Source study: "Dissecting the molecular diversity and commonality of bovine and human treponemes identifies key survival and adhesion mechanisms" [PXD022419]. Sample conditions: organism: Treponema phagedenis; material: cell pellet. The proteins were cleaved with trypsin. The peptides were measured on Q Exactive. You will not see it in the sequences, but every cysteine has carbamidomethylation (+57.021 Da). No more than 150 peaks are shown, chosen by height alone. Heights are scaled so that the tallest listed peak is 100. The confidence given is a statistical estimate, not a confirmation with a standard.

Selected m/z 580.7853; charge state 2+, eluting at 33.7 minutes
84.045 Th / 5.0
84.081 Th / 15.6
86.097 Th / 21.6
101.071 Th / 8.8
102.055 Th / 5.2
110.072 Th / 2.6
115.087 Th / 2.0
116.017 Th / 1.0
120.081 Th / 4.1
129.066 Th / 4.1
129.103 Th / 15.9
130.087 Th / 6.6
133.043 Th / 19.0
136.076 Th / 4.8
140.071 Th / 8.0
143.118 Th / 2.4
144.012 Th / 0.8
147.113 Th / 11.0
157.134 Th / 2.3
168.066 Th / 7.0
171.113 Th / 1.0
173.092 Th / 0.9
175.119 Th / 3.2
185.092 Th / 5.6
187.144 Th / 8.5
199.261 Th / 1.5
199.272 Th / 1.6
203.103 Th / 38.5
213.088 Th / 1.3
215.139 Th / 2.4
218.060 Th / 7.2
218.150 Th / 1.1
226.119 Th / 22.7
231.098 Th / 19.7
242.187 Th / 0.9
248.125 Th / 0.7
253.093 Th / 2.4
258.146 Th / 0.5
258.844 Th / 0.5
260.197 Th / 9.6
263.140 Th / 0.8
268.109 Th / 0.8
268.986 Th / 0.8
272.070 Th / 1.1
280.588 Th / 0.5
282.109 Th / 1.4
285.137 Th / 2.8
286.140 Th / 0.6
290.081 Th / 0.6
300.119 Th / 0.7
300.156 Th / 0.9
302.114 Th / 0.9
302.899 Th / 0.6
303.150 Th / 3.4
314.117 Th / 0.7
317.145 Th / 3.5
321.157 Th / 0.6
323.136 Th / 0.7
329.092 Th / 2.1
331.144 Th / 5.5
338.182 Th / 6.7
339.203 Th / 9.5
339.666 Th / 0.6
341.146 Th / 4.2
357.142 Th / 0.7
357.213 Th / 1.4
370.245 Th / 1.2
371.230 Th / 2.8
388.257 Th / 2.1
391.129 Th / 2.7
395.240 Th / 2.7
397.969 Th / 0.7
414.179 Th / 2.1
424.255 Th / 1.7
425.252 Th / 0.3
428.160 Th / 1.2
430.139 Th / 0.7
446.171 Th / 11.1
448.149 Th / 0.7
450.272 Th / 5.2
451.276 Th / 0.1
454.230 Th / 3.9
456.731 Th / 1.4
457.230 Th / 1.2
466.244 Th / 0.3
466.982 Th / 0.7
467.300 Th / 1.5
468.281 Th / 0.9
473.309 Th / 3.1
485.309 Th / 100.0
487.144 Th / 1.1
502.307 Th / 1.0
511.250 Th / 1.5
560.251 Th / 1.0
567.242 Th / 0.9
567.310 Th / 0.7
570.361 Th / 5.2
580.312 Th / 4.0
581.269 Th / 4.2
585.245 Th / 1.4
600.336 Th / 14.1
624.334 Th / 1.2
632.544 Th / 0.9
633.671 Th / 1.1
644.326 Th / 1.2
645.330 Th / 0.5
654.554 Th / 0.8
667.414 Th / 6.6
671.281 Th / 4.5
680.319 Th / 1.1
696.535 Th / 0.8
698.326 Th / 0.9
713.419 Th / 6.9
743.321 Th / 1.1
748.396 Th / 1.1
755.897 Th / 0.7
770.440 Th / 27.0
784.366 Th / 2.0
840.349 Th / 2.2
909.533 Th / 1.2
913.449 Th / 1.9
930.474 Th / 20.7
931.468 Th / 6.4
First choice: TECGIDPQLK (confidence 99%)
Formula: C48H81N13O18S; Calculated monoisotopic mass: 1159.5543 Da
Labelled peaks: imm(E-18) = 84.045, imm(K-17) = 84.081, imm(L/I) = 86.097, imm(Q) = 101.071, imm(E) = 102.055, y1-18 = 129.103, y1-17 = 130.087, imm(C(cam)) = 133.043, int. GI-28 = 143.118, y1 = 147.113, int. GI = 171.113, a2 = 203.103, b2-18 = 213.088, int. CG = 218.060, int. PQ = 226.119, b2 = 231.098, y2-18 = 242.187, y2 = 260.197, int. EC-18 = 272.070, int. GID = 286.140, int. EC = 290.081, int. CGI = 331.144, int. PQL = 339.203, int. DPQ = 341.146, y6(2+) = 357.213, y3-18 = 370.245, y3-17 = 371.230, y3 = 388.257, b3 = 391.129, b4-18 = 430.139, int. CGID = 446.171, b4 = 448.149, int. IDPQ = 454.230, y8-18(2+) = 456.731, y8-18(2+)+i = 457.230, y4-18 = 467.300, y4-17 = 468.281, y4 = 485.309, y5 = 600.336, y6 = 713.419, y7 = 770.440, y8-17 = 913.449, y8 = 930.474